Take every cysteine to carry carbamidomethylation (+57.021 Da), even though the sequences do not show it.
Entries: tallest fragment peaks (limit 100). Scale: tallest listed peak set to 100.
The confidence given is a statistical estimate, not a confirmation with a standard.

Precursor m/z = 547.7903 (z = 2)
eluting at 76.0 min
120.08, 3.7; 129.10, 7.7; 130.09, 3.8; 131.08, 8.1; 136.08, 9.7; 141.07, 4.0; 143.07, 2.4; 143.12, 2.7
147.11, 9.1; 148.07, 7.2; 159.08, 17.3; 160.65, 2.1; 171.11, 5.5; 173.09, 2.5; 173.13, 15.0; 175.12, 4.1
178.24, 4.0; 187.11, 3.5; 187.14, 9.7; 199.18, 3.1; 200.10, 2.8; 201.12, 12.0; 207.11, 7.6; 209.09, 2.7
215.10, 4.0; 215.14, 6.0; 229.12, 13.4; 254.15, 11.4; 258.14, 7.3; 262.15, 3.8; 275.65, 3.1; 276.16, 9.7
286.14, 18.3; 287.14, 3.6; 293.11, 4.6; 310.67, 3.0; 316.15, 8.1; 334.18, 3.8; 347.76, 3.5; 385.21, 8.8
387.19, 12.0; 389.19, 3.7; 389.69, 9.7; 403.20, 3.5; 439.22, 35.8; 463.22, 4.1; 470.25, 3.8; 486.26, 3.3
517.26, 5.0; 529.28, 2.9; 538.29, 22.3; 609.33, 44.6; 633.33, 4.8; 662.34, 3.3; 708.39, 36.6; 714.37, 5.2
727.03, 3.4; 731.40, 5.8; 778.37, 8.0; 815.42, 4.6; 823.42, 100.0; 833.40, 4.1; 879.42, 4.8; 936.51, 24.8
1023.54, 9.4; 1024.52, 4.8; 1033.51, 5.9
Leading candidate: ASIDVAVYEK, 99%
PTMs: none
Chemical formula: C49H79N11O17
Calculated monoisotopic mass: 1093.5655 Da
Precursor error: +0.5 ppm
Backbone bonds with an ion: 9 of 9
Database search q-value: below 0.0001
Source protein: BIG2 domain-containing protein (npp-12, P91495)
Location: 615-624
Organism: Caenorhabditis elegans
Order taken from the database: none
Fragment matches: y1-H2O at 129.10, y1-NH3 at 130.09, a2 at 131.08, Y immonium at 136.08, b2-H2O at 141.07, internal VA-CO at 143.12, y1 at 147.11, b2 at 159.08, internal VA at 171.11, internal SI-CO at 173.13, internal DV-CO at 187.11, internal SI at 201.12, internal DV at 215.10, internal ID at 229.12, b3-H2O at 254.15, y2-H2O at 258.14, y2 at 276.16, internal DVA at 286.14, internal YE at 293.11, internal SID at 316.15, internal AVY at 334.18, internal DVAV at 385.21, b4 at 387.19, y3 at 439.22, b5 at 486.26, y4 at 538.29, y5 at 609.33, y6 at 708.39, y7 at 823.42, y8 at 936.51, y9 at 1023.54

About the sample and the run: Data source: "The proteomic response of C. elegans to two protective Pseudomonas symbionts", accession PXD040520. Species: Caenorhabditis elegans. Sample conditions: material: whole body; genotype: wild type; treatment: Escherichia coli OP50 (control); time: 12 h post L4 (young adult); medium: peptone-free medium plates. Peptides were produced with trypsin as the protease. Setup: Orbitrap Fusion Lumos, HCD.